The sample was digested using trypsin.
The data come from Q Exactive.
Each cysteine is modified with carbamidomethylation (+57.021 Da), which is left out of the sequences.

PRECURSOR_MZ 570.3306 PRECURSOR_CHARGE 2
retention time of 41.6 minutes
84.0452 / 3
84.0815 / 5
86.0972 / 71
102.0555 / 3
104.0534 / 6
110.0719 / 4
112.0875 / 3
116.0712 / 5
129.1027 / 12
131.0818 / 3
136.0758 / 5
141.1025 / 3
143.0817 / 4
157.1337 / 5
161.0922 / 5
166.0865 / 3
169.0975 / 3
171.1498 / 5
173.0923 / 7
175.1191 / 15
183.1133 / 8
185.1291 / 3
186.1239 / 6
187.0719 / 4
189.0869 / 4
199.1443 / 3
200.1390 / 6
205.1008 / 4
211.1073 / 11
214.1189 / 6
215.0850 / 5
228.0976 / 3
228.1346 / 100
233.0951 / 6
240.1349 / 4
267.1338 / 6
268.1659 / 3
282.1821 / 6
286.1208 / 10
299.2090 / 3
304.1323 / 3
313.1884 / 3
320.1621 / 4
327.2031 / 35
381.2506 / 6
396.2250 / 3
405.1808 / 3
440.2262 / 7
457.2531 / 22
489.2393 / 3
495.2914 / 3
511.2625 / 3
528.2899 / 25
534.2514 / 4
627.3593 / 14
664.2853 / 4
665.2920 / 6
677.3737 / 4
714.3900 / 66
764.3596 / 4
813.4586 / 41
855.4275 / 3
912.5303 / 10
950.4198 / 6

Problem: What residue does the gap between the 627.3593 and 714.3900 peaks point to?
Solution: Spacing 87.0307 -> serine (S), residue mass 87.0320.

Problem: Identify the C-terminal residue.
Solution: R = arginine.

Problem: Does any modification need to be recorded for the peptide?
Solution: Modifications to report: none.

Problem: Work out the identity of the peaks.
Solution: y(1) = 175.12; y(4) = 457.25; y(5) = 528.29; y(6) = 627.36; y(7) = 714.39; y(8) = 813.46; y(9) = 912.53; b(2) = 228.13; b(3) = 327.20; y(4)-NH3 = 440.23; y(5)-NH3 = 511.26; b(2)-NH3 = 211.11; b(5)-H2O = 495.29; a(2) = 200.14; a(3) = 299.21; int(AP-CO) = 141.10; int(AP) = 169.10; int(VV-CO) = 171.15; int(NV-CO) = 186.12; int(VV) = 199.14; int(NV) = 214.12; int(APA) = 240.13; int(VAP) = 268.17; int(NVV) = 313.19; imm. L/I = 86.10; imm. R-NH3 = 112.09

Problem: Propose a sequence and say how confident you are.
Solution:
1. LNVVSVAPANR [0.99]

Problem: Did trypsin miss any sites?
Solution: It has none.